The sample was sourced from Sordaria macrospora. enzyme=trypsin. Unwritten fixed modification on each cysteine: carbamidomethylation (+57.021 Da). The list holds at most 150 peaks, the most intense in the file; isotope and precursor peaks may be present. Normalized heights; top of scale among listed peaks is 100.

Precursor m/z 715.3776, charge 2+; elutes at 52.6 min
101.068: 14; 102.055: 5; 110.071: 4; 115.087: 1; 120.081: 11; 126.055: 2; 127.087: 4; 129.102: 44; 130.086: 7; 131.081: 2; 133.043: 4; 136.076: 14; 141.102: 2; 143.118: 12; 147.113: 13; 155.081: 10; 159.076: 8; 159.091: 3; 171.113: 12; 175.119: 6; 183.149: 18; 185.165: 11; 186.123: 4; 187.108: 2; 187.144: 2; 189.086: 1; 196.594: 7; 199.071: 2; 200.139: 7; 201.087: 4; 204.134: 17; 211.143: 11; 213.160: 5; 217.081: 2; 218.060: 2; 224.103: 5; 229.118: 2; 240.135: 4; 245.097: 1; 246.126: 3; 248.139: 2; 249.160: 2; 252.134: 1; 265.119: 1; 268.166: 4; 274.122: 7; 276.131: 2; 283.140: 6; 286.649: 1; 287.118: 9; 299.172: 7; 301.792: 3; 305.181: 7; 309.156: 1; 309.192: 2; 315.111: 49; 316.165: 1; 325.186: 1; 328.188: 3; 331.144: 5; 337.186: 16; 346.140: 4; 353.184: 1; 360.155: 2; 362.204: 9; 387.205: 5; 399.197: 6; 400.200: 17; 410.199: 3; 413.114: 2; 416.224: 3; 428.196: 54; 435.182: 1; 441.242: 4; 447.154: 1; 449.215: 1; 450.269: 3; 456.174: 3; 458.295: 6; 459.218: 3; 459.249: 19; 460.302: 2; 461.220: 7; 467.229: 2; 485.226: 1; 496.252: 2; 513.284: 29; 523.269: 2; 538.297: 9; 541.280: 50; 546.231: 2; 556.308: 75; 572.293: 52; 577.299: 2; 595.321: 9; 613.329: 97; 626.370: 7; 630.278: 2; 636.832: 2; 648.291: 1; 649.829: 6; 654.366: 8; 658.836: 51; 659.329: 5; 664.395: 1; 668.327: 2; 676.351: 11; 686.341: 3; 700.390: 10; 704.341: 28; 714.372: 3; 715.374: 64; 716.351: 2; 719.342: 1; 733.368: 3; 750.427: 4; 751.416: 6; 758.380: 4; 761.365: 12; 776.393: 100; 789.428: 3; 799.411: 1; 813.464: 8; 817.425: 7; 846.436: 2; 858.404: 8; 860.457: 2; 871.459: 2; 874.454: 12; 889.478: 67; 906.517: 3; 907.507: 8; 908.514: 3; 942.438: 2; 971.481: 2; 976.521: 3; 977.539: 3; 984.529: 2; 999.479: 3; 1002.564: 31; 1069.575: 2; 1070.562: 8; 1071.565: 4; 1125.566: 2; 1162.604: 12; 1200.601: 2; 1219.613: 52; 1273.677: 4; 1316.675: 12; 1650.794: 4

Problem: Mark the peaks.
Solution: 776.393 [y8], 613.329 [y7], 556.308 [y6], 889.478 [y9], 715.374 [parent(2+)], 428.196 [b4], 1219.613 [y12], 658.836 [y13(2+)], 541.280 [b5], 315.111 [internal PGC], 129.102 [y1-H2O], 1002.564 [y10], 513.284 [a5], 704.341 [internal PGCLLY], 183.149 [a2], 400.200 [a4], 204.134 [y2], 136.076 [Imm-Y], 147.113 [y1], 1316.675 [y13], 874.454 [b8], 211.143 [b2], 155.081 [internal PG], 595.321 [y7-H2O], 538.297 [y6-H2O], 362.204 [y4], 654.366 [b6], 159.076 [internal GT], 305.181 [y3], 626.370 [a6], 130.086 [y1-NH3], 274.122 [internal CL], 817.425 [b7], 649.829 [y13-H2O(2+)], 387.205 [internal CLL], 331.144 [internal GCL], 268.166 [b3], 186.123 [y2-H2O], 758.380 [y8-H2O], 133.043 [Imm-C(cam)], 127.087 [internal PG-CO], 441.242 [y5-H2O], 246.126 [internal CL-CO], 789.428 [a7], 218.060 [internal GC], 523.269 [b5-H2O], 871.459 [y9-H2O], 1125.566 [b11], 131.081 [internal GT-CO], 187.108 [y2-NH3], 799.411 [b7-H2O], 309.156 [internal GPPG], 252.134 [internal GPP], 353.184 [internal PPGT]

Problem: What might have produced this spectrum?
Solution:
1. IPGCLLYGPPGTGK: 0.99